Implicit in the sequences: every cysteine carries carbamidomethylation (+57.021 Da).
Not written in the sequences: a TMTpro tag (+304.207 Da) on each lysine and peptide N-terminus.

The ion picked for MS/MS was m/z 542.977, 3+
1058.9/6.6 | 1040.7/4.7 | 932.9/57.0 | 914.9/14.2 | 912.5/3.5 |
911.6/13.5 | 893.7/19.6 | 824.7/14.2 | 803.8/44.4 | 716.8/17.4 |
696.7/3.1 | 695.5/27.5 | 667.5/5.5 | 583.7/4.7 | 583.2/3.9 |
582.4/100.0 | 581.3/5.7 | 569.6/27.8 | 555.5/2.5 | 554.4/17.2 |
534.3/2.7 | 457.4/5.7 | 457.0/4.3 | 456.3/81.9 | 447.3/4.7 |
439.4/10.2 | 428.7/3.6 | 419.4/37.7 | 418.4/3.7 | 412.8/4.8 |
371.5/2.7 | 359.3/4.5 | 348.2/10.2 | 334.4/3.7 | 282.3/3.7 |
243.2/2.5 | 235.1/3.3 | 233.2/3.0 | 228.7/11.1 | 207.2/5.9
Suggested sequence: NYIESFLPALR
Confidence: very high, 99%
Not ruled out: none
Monoisotopic mass: 1625.9102 Da
Matched intensity: 84%
Bonds covered: 8 of 10
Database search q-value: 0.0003
Protein: Selenocysteine-specific elongation factor (Eefsec, Q9JHW4)
Location: 445-455
Protein's organism: Mus musculus
Residues whose order the peaks leave open: A9-R11
Identified fragments: 228.7 is y4++, 359.3 is y3, 419.4 is b1, 439.4 is y4-NH3, 456.3 is y4 or b5++, 554.4 is a2, 569.6 is y5, 582.4 is b2, 583.2 is b2 isotope, 667.5 is a3, 695.5 is b3, 696.7 is b3 isotope, 716.8 is y6, 803.8 is y7, 824.7 is b4, 893.7 is b5-H2O, 911.6 is b5, 912.5 is b5 isotope, 932.9 is y8, 1040.7 is b6-H2O

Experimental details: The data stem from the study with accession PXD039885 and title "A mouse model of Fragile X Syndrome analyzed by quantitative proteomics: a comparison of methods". Sample origin: Mus musculus. The sample: material: cerebellum; tmt mix: wild type and Fmr1 knockout. The digest was prepared with trypsin. Peptides were fragmented with HCD and the spectra were recorded on Orbitrap Eclipse. Fragment tolerance: 0.5 m/z.